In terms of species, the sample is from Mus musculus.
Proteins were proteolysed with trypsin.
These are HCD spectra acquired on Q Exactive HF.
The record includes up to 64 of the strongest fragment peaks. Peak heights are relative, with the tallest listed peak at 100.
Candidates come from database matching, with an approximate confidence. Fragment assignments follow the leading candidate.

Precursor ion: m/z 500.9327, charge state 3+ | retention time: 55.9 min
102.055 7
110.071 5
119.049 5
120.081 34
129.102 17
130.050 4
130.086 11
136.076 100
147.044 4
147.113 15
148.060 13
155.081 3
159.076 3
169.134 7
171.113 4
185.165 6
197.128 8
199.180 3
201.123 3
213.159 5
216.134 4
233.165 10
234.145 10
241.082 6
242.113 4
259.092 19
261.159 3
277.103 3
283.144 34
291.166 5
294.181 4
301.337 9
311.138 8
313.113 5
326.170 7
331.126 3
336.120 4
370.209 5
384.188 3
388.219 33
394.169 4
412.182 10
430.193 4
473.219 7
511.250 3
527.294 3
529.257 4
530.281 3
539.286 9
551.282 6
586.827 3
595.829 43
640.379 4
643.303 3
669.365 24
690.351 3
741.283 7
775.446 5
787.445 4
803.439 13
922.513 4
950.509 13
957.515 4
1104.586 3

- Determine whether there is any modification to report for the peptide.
  Nope.

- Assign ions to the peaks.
  147.113 y1
234.145 y2
291.166 y3
388.219 y4
551.282 y5
539.286 y9^2
595.829 y10^2
669.365 y11^2
311.138 b2
950.509 b7
129.102 y1-H2O
130.086 y1-NH3
216.134 y2-H2O
370.209 y4-H2O
530.281 y9-H2O^2
586.827 y10-H2O^2
283.144 a2
922.513 a7
155.081 internal PG
233.165 internal FI-CO
242.113 internal PGS
261.159 internal FI
527.294 internal IQRE
102.055 immonium E
120.081 immonium F
136.076 immonium Y

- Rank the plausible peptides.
  YFIQREIYPGSK - confident

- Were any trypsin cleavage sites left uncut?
  1 missed: after R5.

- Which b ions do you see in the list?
  b2 and b7.

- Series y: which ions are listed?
  y1, y2, y3, y4, y5, y9, y10 and y11.